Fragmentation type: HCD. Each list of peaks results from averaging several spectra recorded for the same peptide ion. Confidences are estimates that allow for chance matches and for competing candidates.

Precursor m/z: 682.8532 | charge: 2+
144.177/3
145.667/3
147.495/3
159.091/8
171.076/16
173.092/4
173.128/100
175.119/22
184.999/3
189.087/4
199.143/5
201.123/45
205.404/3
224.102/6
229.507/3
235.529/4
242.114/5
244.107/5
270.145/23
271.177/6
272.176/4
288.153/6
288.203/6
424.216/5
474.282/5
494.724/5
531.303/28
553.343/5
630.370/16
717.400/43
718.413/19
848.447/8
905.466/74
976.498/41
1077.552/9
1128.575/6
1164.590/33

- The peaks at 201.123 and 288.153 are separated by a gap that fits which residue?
  The match is serine (S): gap 87.030, residue mass 87.032.

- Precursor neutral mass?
  1363.692 Da, found by subtracting 1.00728 from the m/z and multiplying the difference by 2.

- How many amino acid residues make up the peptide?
  13 residues in total.

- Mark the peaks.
  y1 = 175.12, y2 = 288.20, y3 = 474.28, y4 = 531.30, y5 = 630.37, y6 = 717.40, y7 = 848.45, y8 = 905.47, y9 = 976.50, y10 = 1077.55, y11 = 1164.59, b2 = 201.12, b3 = 288.15, y2-NH3 = 271.18, b3-H2O = 270.15, a2 = 173.13, int(ST-H2O) = 171.08, int(TA) = 173.09, int(ST) = 189.09, int(GW) = 244.11, W immonium = 159.09, y6 M+1 = 718.41

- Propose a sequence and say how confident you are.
  SLSTAGMSVGWIR (99%)

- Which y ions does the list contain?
  y1, y2, y3, y4, y5, y6, y7, y8, y9, y10 and y11.